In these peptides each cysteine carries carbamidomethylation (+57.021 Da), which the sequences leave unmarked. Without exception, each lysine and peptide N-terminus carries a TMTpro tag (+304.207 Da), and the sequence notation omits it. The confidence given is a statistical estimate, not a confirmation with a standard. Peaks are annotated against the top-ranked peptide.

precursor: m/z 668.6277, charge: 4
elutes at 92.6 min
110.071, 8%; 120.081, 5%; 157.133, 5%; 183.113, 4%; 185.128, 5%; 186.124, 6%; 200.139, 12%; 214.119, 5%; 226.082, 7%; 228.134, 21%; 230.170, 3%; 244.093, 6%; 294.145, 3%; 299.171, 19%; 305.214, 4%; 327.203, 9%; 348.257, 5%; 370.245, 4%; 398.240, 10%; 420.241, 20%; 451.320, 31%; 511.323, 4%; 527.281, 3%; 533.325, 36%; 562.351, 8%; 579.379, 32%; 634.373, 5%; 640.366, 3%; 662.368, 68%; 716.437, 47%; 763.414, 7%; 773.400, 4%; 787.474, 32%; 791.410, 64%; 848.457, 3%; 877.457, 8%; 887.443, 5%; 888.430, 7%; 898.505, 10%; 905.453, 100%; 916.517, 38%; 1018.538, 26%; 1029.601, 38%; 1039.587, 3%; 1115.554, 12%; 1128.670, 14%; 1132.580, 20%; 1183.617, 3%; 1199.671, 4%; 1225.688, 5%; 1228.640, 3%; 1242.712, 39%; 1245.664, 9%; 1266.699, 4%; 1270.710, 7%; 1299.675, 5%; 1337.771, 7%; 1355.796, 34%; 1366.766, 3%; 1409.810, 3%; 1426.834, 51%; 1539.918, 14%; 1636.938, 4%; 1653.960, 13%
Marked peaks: 451.320 y1, 579.379 y2, 716.437 y3, 787.474 y4, 916.517 y5, 1029.601 y6, 1128.670 y7, 1242.712 y8, 1355.796 y9, 1426.834 y10, 1539.918 y11, 1653.960 y12, 420.241 b1, 533.325 b2, 662.368 b3, 791.410 b4, 905.453 b5, 1018.538 b6, 1132.580 b7, 1245.664 b8, 562.351 y2-NH3, 898.505 y5-H2O, 1225.688 y8-NH3, 1409.810 y10-NH3, 1636.938 y12-NH3, 773.400 b4-H2O, 887.443 b5-H2O, 888.430 b5-NH3, 1115.554 b7-NH3, 1228.640 b8-NH3, 1299.675 b9-NH3, 634.373 a3, 763.414 a4, 877.457 a5, 157.133 int IA-CO, 185.128 int IA, 186.124 int NV-CO, 200.139 int NL-CO, 214.119 int NV, 226.082 int EN-H2O, 228.134 int NL, 244.093 int EN, 299.171 int NIA, 327.203 int INV, 398.240 int AINV, 110.071 imm(H), 305.214 whole tag
Interpretation: DLEENLNIAINVIEAHQK
P(correct): 0.99
Close rivals: none
PTMs: only the fixed ones
Error: -0.8 ppm
Explained intensity: 93%
Bonds covered: 17 of 17
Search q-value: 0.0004

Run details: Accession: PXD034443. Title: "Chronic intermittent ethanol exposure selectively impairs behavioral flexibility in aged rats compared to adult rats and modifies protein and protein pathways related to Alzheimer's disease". Sample origin: Rattus norvegicus. Sample details: material: hippocampus; time: aged (70 weeks old at start); tmt mix: ethanol gavage and water gavage rats; fraction: 2. Peptides were produced with trypsin as the protease. For these measurements the instrument was Q Exactive HF.